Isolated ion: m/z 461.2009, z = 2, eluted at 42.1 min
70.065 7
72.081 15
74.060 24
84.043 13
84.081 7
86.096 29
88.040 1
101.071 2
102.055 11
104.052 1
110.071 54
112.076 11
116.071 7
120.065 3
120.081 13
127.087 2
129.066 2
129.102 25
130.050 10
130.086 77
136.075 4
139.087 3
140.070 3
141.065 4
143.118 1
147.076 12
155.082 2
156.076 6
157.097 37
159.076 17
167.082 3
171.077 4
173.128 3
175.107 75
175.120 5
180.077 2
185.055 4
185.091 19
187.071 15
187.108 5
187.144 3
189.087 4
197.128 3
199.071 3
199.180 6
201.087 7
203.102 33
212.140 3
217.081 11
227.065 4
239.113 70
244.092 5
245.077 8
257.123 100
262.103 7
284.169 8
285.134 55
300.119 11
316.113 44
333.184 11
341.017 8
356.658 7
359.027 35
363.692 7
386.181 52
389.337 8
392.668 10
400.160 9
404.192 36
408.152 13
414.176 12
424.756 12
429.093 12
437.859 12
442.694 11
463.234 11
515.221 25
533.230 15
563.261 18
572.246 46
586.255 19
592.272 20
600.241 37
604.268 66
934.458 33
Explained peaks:
mz,ion
74.060,a1
84.043,immonium E-H2O
88.040,immonium D
102.055,y1-H2O
110.071,immonium H
120.065,y1
120.081,immonium F
159.076,internal DA-CO
175.107,a2
185.091,b2-H2O
187.071,internal DA
189.087,internal TD-CO
199.071,internal TD-H2O
201.087,internal AE
203.102,b2
217.081,internal TD
239.113,y2-H2O
257.123,y2
285.134,internal FH
300.119,b3-H2O
316.113,internal DAE
386.181,y3-H2O
392.668,b7-H2O^2
404.192,y3
414.176,internal EFH
515.221,y4-H2O
533.230,y4
586.255,y5-H2O
604.268,y5
Peptide: TTDAEFHT (prob. 0.99)
Formula: C39H56N10O16
Theoretical neutral mass: 920.3876 Da
Precursor error: -0.4 ppm
Intensity explained: 56%
Bond coverage: 6 of 7
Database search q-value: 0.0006
Protein match: Prothrombin (F2, P19221)
Protein positions: 312-319
Neutral mass: 920.387 Da
Cleavage: one end was not made by the enzyme

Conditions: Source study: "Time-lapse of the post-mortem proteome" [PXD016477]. Sample organism: Mus musculus. The proteins were cleaved with trypsin. Note that the instrument was Q Exactive.